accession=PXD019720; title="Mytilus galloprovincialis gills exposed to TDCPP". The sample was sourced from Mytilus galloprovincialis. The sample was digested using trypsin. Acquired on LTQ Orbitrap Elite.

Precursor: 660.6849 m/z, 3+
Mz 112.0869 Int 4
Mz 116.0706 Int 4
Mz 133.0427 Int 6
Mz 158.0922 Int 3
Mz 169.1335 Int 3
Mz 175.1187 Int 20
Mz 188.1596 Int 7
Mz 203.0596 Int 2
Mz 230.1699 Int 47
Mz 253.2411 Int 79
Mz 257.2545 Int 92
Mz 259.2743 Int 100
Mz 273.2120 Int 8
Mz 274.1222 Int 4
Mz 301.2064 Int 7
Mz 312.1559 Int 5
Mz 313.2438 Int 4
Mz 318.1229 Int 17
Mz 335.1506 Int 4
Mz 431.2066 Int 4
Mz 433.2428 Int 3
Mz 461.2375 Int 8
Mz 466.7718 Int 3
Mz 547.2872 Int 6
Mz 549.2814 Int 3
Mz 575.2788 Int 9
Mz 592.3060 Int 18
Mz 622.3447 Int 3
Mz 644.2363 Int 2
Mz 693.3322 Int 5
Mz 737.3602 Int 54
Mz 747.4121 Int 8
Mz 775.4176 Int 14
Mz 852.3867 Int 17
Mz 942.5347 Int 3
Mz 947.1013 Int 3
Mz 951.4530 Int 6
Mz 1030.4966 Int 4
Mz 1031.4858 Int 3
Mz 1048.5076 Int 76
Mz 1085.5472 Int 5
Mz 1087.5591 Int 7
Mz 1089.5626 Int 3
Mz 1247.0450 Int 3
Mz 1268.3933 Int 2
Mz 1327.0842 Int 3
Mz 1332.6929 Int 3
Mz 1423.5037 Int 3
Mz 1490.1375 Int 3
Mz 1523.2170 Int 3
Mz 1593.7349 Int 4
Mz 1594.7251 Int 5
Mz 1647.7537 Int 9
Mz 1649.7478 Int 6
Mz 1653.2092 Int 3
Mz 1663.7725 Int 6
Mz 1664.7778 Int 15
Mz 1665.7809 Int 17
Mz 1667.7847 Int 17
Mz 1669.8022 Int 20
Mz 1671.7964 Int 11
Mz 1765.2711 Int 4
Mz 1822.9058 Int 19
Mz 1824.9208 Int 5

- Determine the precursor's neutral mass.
  1979.033 Da; that is (m/z − 1.00728) times 3.

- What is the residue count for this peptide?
  13 residues long.

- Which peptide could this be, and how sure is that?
  * [TMT6plex]-AC[Carbamidomethyl]NK[TMT6plex]PVDSTTLC[Carbamidomethyl]R (0.99)

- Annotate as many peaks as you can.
  imm R-NH3 at 112.0869, imm C(cam) at 133.0427, y1-NH3 at 158.0922, y1 at 175.1187, tag ion at 230.1699, a1 at 273.2120, b1 at 301.2064, int(PVD) at 312.1559, y2-NH3 at 318.1229, y2 at 335.1506, y3-NH3 at 431.2066, a2 at 433.2428, b2 at 461.2375, b4++ at 466.7718, a3 at 547.2872, y4 at 549.2814, b3 at 575.2788, b7++ at 622.3447, y6 at 737.3602, y7 at 852.3867, y8 at 951.4530, y9-H2O at 1030.4966, y9-NH3 at 1031.4858, y9 at 1048.5076